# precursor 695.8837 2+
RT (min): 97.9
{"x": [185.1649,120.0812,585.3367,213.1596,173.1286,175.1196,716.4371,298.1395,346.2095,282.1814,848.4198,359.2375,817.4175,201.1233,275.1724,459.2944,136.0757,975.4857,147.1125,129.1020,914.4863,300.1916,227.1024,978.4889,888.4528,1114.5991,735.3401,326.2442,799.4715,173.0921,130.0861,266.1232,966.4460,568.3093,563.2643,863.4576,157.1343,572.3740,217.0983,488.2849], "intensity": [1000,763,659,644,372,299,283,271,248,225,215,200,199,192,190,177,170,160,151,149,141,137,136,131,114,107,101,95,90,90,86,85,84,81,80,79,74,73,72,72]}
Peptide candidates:
1. VLSLDM(+15.99)GSLLAGAK (almost certain, 99%)
Modified residues: oxidation on M6 | Molecular formula: C60H107N15O20S | Calculated monoisotopic mass: 1389.7538 Da | Mass error: -0.7 ppm | Bond coverage: 10 of 13 | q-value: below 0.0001 | Species: Proteus mirabilis | Measured neutral mass: 1389.753 Da
Labelled peaks:
y1	147.1125
y3	275.1724
y4	346.2095
y5	459.2944
y6	572.3740
y8	716.4371
y9	863.4576
y10	978.4889
b2	213.1596
b3	300.1916
y1-18	129.1020
y1-17	130.0861
y2-17	201.1233
y9-64	799.4715
b3-18	282.1814
a2	185.1649
Apparently also in the isolation window: IPAEHQTALFSATMPEAIR [z=3] - y1 175.1196, y3 359.2375, y4 488.2849, y5 585.3367, y7 817.4175, b8 848.4198, y9 975.4857

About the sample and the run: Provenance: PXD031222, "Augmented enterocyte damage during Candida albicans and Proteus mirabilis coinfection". The study's record names Candida albicans and Proteus mirabilis HI4320. Sample details: strain: HI4320; medium: KBM cell culture medium; treatment: none (unconditioned medium); time: 5 h. Digestion of the proteins employed trypsin. Acquired on Q Exactive HF.